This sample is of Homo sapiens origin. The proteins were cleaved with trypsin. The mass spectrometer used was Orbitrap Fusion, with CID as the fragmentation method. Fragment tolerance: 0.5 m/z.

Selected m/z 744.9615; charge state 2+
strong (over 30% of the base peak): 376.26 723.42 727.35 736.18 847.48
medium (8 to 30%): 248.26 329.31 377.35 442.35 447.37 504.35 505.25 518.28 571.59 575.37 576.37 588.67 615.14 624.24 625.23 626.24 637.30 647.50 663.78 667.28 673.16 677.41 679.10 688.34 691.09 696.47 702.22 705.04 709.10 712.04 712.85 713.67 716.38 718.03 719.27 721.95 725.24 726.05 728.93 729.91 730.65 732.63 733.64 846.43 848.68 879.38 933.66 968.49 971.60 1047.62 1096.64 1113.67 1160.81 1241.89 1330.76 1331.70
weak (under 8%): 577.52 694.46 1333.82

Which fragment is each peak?
376.26 = y1 +K[+229.1629] | 447.37 = y2 +A | 518.28 = y3 +A | 688.34 = y4 +K[+42.0106] | 846.43 = y6 +SA | 933.66 = y7 +S | 1047.62 = y8 +N | 1160.81 = y9 +I | 329.31 = b1 +[+229.1629]-V | 442.35 = b2 +I | 971.60 = b7 | 1113.67 = b9 +AA | 625.23 = b4-H2O | 1096.64 = b9-NH3 | 736.18 = precursor-H2O++ | 377.35 = y1 iso1

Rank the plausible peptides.
[+229.1629]-VINSSAK[+42.0106]AAK[+229.1629] (99%)